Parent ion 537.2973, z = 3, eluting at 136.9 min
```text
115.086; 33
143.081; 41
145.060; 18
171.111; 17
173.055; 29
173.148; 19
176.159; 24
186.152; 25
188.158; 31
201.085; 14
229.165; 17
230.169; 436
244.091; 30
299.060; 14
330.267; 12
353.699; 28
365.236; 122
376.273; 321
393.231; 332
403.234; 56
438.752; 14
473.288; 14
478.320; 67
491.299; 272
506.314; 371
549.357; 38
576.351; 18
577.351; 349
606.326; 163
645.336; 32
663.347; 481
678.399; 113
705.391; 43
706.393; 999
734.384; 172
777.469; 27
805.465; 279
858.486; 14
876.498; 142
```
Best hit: [TMT6plex]-YLAEVAAGDDK[TMT6plex]
Match confidence: 99%
Other contenders: none in contention
Mods: a TMT 6/10/11-plex tag on the N-terminus and a TMT 6/10/11-plex tag on K11
Chemical formula: C66[13C]8H118N14[15N]2O23
Calculated mass: 1608.8765 Da
Precursor error: -4.0 ppm
Explained intensity: 94%
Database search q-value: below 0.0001
Stretches of unproven order: none
Peak identities:
```text
115.086; 33 = int. AA-CO
143.081; 41 = int. AA
145.060; 18 = int. GD-CO
171.111; 17 = int. VA
173.055; 29 = int. GD
173.148; 19 = ?
176.159; 24 = ?
186.152; 25 = ?
188.158; 31 = ?
201.085; 14 = int. AE
229.165; 17 = ?
230.169; 436 = cleaved tag
244.091; 30 = int. AGD
299.060; 14 = ?
330.267; 12 = ?
353.699; 28 = ?
365.236; 122 = a_1
376.273; 321 = y_1
393.231; 332 = b_1
403.234; 56 = ?
438.752; 14 = ?
473.288; 14 = y_2-H2O
478.320; 67 = a_2
491.299; 272 = y_2
506.314; 371 = b_2
549.357; 38 = a_3
576.351; 18 = ?
577.351; 349 = b_3
606.326; 163 = y_3
645.336; 32 = y_4-H2O
663.347; 481 = y_4
678.399; 113 = a_4
705.391; 43 = ?
706.393; 999 = b_4
734.384; 172 = y_5
777.469; 27 = a_5
805.465; 279 = b_5
858.486; 14 = b_6-H2O
876.498; 142 = b_6
```

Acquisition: Species listed for the study: Mus musculus and Rattus norvegicus. Proteins were digested with trypsin. The experiment used Q Exactive HF as its mass spectrometer.